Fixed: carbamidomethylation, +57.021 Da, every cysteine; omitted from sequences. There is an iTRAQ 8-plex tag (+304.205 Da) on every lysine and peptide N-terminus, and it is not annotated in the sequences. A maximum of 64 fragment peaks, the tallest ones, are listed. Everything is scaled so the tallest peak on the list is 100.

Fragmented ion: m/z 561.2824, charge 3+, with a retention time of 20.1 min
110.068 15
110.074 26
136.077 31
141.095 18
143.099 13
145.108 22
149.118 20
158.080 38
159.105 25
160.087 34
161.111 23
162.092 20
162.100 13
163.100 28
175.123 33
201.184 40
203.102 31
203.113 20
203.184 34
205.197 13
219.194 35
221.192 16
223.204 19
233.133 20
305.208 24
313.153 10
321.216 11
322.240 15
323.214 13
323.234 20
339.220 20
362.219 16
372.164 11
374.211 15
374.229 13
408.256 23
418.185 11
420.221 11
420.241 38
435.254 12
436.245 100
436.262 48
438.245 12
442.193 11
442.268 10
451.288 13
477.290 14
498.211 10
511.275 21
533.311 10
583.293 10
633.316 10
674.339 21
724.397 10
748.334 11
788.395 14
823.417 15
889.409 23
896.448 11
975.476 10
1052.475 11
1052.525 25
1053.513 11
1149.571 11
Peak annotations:
m/z 374.21: y3 +AQR
m/z 511.28: y4 +H
m/z 674.34: y5 +Y
m/z 788.40: y6 +N
m/z 1052.48: y8 +YT
m/z 436.25: b1 +M
m/z 533.31: b2 +P
m/z 408.26: a1
m/z 136.08: imm. Y
Interpretation: MPPYTNYHAQR
Confidence: 0.99
Mods: only the fixed ones
Chemical formula: C68[13C]7H112N21[15N]O20S
Theoretical neutral mass: 1680.8349 Da
Explained intensity: 19%
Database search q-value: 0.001
Taxon: Felis catus

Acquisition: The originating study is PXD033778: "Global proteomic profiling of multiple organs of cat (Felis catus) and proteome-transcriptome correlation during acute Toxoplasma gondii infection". The sample is from Felis catus. Experimental condition: time: 7 days post-infection. Digestion enzyme: trypsin. MS/MS acquired on TripleTOF 5600.